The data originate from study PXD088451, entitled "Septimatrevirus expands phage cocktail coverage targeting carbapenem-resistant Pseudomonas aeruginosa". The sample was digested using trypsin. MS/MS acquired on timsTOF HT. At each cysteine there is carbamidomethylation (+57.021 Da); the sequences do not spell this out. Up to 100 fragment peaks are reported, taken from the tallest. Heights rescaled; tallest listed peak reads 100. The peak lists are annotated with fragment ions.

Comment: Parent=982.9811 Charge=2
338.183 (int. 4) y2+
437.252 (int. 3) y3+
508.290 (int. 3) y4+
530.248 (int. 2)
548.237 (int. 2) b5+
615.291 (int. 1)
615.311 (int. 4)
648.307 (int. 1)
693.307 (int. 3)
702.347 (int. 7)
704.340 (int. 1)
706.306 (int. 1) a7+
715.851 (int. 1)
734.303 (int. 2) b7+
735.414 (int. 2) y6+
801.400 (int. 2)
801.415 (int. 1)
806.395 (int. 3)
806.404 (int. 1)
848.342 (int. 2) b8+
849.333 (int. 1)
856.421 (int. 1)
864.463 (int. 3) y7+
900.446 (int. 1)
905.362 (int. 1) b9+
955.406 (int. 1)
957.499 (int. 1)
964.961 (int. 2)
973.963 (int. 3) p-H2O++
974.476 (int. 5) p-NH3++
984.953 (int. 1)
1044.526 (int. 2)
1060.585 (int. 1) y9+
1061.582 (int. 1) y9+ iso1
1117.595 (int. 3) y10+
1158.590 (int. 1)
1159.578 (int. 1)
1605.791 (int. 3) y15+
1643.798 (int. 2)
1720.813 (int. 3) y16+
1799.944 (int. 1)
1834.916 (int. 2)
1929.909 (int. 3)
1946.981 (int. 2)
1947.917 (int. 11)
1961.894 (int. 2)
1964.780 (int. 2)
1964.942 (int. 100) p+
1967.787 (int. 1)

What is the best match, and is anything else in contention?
{"LMDSTGENGPVENLAVYR": 0.99}

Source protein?
Uncharacterized protein (A0A6M4B741, Pseudomonas phage), residues 170 to 187.

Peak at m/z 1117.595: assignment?
m/z 1117.595: y10+, the last 10 residues (GPVENLAVYR), charge 1+.

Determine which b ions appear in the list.
b5, b7, b8 and b9.